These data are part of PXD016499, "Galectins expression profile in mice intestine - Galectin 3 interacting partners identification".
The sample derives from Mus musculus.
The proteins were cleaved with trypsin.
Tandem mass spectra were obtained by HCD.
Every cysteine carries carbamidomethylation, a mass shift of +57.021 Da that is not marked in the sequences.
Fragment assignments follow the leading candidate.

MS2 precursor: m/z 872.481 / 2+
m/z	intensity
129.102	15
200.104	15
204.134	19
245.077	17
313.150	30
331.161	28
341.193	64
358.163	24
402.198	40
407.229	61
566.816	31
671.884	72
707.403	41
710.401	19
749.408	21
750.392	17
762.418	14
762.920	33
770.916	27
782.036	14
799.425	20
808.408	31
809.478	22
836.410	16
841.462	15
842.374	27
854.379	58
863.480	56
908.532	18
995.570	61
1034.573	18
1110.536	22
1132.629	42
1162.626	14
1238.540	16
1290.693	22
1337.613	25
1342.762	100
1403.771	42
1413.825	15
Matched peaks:
y2: 204.13
y3: 341.19
y6: 710.40
y8: 908.53
y9: 995.57
y10: 1132.63
y10(2+): 566.82
y12: 1342.76
y12(2+): 671.88
y13(2+): 707.40
b3: 331.16
b4: 402.20
b10: 1034.57
b11: 1162.63
b12: 1290.69
b13: 1403.77
b14(2+): 770.92
b15(2+): 799.43
y1-18: 129.10
y14-18(2+): 762.42
y14-17(2+): 762.92
b3-18: 313.15
prec-18(2+): 863.48
internal QA: 200.10
ID: TTQAPLHSVVQQLHGK
P(correct): 0.99
PTMs: none; Molecular formula: C76H126N24O23; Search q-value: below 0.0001; Protein: Ribosomal protein S6 kinase alpha-1 (Rps6ka1, P18653); Residues: 384-399; Observed mass: 1742.947 Da